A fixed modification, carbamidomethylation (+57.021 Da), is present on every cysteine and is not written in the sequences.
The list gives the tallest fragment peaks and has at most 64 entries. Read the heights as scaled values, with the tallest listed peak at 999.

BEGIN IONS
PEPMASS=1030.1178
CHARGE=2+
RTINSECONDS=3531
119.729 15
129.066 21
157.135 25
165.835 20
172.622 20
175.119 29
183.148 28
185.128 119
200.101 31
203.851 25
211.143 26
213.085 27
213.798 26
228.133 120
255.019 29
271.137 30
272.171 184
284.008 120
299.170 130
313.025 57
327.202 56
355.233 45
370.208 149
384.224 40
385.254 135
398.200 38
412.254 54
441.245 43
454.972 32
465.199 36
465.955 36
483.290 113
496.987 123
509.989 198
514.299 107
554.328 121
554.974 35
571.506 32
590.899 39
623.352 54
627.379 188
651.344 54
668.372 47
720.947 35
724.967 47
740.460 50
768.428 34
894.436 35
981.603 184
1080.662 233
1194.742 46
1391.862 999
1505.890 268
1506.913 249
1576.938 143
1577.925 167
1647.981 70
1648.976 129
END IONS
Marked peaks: y(1) (175.119), y(2) (272.171), y(3) (385.254), y(4) (514.299), y(5) (627.379), y(6) (740.460), y(8) (981.603), y(9) (1080.662), y(12) (1391.862), y(13) (1505.890), y(14) (1576.938), y(15) (1647.981), b(2) (185.128), b(4) (412.254), b(5) (483.290), b(6) (554.328), b(7) (668.372), b(7)-17 (651.344), a(2) (157.135), int LP-28 (183.148), int QA (200.101), int LP (211.143), int VQ (228.133), int QAA (271.137), int AVQ (299.170), int QLL (355.233), int AVQA (370.208), y(15) M+1 (1648.976)
Candidate: LAVQAANPTLVQLLLELPR - 0.99
Explained intensity: 69%
Bonds covered: 13 of 18
Protein: NF-kappa-B inhibitor delta (NFKBID, Q8NI38)
Location: 213-231
Precursor neutral mass: 2058.221 Da
Order not shown by the fragments: L1-A2, V3-Q4, P8-L10, Q12-L13

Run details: The material is from Homo sapiens. Fragmentation was carried out by HCD.